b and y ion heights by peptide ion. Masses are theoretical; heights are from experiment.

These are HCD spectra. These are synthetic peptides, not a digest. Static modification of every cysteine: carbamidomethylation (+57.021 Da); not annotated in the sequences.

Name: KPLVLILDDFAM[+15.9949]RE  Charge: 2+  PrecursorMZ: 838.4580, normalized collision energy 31
226.155 470 b2+
304.162 70 y2+
339.239 649 b3+
438.307 999 b4+
451.197 30 y3+
522.234 60 y4+
551.392 709 b5+
664.476 589 b6+
669.302 360 y5+
764.931 80 b13++
774.411 180 y13++
777.560 220 b7+
784.329 440 y6+
892.587 150 b8+
899.356 440 y7+
1007.614 130 b9+
1012.440 709 y8+
1125.525 679 y9+
1225.719 40 b11+
1238.609 619 y10+
1337.677 260 y11+
1450.761 180 y12+
1547.814 150 y13+

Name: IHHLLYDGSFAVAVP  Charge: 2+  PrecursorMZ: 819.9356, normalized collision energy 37
116.071 823 y1+
215.139 235 y2+
251.150 576 b2+
388.209 635 b3+
446.737 118 b7++
475.248 129 b8++
501.293 435 b4+
518.764 999 b9++
592.298 588 b10++
614.377 470 b5+
627.817 776 b11++
677.351 82 b12++
777.441 282 b6+
892.468 247 b7+
949.489 153 b8+
1036.521 846 b9+
1183.589 259 b10+
1254.627 658 b11+
1353.695 106 b12+

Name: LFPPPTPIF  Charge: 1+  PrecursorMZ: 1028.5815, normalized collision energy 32
261.160 40 b2+
376.223 130 y3+
477.271 20 y4+
574.324 60 y5+
653.366 40 b6+
671.376 609 y6+
750.419 60 b7+
768.429 999 y7+
915.497 20 y8+

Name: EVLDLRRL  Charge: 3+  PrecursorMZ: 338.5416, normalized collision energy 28
222.656 250 y3++
229.118 40 b2+
279.198 999 y4++
288.203 10 y2+
336.711 779 y5++
393.253 859 y6++
442.787 90 y7++

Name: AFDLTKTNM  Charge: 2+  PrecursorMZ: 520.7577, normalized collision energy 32
150.058 410 y1+
219.113 809 b2+
264.101 140 y2+
334.140 949 b3+
354.191 20 y6++
365.149 180 y3+
446.232 60 b8++
447.224 40 b4+
485.239 20 y8++
493.244 569 y4+
548.271 80 b5+
594.292 859 y5+
707.376 470 y6+
777.414 70 b7+
822.403 999 y7+
891.457 100 b8+
969.471 60 y8+

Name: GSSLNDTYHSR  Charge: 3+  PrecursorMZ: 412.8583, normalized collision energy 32
145.061 290 b2+
175.119 210 y1+
200.109 190 y3++
262.151 569 y2+
281.640 140 y4++
332.164 230 y5++
389.678 320 y6++
399.210 999 y3+
446.699 679 y7++
503.241 210 y8++
546.757 50 y9++
562.273 859 y4+
663.321 839 y5+
778.348 579 y6+
892.391 889 y7+

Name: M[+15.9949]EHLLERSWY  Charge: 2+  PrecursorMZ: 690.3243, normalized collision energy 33
182.081 270 y1+
414.144 300 b3+
463.232 150 b7++
506.748 100 b8++
527.228 110 b4+
552.285 619 y8++
611.294 170 y4+
640.312 60 b5+
740.336 350 y5+
769.355 100 b6+
853.420 999 y6+
966.504 949 y7+
1103.563 460 y8+
1232.606 80 y9+

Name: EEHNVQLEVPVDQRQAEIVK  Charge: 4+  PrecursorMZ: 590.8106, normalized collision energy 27
147.113 30 y1+
246.181 20 y2+
359.265 10 y3+
369.164 40 b6++
425.706 40 b7++
428.242 180 y11+++
461.265 20 y12+++
486.285 80 y8++
490.228 80 b8++
510.194 20 b4+
539.762 20 b9++
543.799 20 y9++
593.333 30 y10++
609.263 60 b5+
641.859 999 y11++
691.394 210 y12++
737.321 120 b6+
755.915 190 y13++
812.457 130 y14++
850.405 50 b7+
979.448 130 b8+
1078.516 30 b9+

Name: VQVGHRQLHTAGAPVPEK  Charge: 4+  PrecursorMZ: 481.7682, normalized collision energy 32
147.113 240 y1+
187.108 20 y3++
228.134 230 b2+
276.155 100 y2+
285.168 120 y5++
352.533 20 b9+++
373.208 999 y3+
386.216 50 b10+++
403.225 20 b7++
428.902 80 b12+++
452.581 50 b13+++
472.277 40 y4+
503.769 10 y10++
521.283 40 b5+
528.297 100 b9++
533.290 80 y15+++
560.311 140 y11++
566.313 180 y16+++
569.329 170 y5+
578.820 20 b10++
593.320 50 b17+++
608.999 110 y17+++
614.339 60 b11++
640.366 20 y6+
642.850 250 b12++
678.368 480 b13++
697.388 170 y7+
726.895 60 b14++
768.425 110 y8+
776.429 20 b15++
799.432 20 y15++
869.473 70 y9+
918.527 40 b8+

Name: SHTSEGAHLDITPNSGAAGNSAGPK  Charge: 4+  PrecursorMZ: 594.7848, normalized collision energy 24
225.098 90 b2+
244.166 30 y2+
301.187 50 y3+
326.146 30 b3+
351.182 170 y8++
372.224 30 y4+
386.701 70 y9++
404.173 10 b8++
415.212 50 y10++
449.549 20 b13+++
458.728 50 y11++
459.256 40 y5+
460.715 10 b9++
487.564 50 b14+++
516.574 120 b15+++
518.228 50 b10++
535.581 70 b16+++
559.261 120 b17+++
564.276 70 y13++
573.299 130 y6+
574.770 140 b11++
582.940 20 b18+++
612.306 10 y20+++
625.294 729 b12++
630.321 999 y7+
673.820 20 b13++
684.331 20 y22+++
701.358 849 y8+
730.842 260 b14++
772.395 190 y9+
774.358 40 b15++
802.869 310 b16++
829.416 150 y10+
838.387 150 b17++
916.448 70 y11+
1148.533 30 b11+
1249.581 70 b12+

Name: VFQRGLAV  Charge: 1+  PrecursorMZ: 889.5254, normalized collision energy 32
247.144 60 b2+
375.203 80 b3+
515.330 60 y5+
531.304 300 b4+
643.389 50 y6+
701.409 50 b6+
772.446 170 b7+
790.457 999 y7+